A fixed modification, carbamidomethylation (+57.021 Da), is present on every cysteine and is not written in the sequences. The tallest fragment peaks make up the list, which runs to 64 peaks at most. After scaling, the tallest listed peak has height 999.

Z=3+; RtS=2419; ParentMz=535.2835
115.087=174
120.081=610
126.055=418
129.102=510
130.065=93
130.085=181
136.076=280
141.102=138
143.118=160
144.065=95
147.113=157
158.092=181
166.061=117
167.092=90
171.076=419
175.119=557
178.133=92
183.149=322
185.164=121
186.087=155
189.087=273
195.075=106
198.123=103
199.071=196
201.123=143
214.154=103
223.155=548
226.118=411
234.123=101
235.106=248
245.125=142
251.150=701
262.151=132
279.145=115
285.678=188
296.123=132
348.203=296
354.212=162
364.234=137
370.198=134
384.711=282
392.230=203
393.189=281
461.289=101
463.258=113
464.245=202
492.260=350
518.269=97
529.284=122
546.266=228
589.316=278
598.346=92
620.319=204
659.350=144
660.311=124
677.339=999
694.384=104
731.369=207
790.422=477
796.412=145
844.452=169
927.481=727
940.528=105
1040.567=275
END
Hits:
* ESPLHIHLGQVMSR: very high, 99%
PTMs: none; Calculated mass: 1602.8300 Da; Mass error: -0.9 ppm; Intensity explained: 55%
Annotated peaks:
175.119	y1
262.151	y2
393.189	y3
492.260	y4
620.319	y5
677.339	y6
790.422	y7
927.481	y8
464.245	y8++
1040.567	y9
589.316	y10++
694.384	y12++
463.258	y12+++
158.092	y1-NH3
245.125	y2-NH3
660.311	y6-NH3
199.071	b2-H2O
296.123	b3-H2O
546.266	b5-H2O
659.350	b6-H2O
796.412	b7-H2O
189.087	a2
529.284	precursor-H2O+++
186.087	internal GQ
223.155	internal LH-CO
251.150	internal LH
348.203	internal PLH
364.234	internal LHI
461.289	internal PLHI
598.346	internal PLHIH

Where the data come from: Sample source (organism): Escherichia coli. Protease for the digest: trypsin. Mass spectrometer Q Exactive, fragmentation HCD.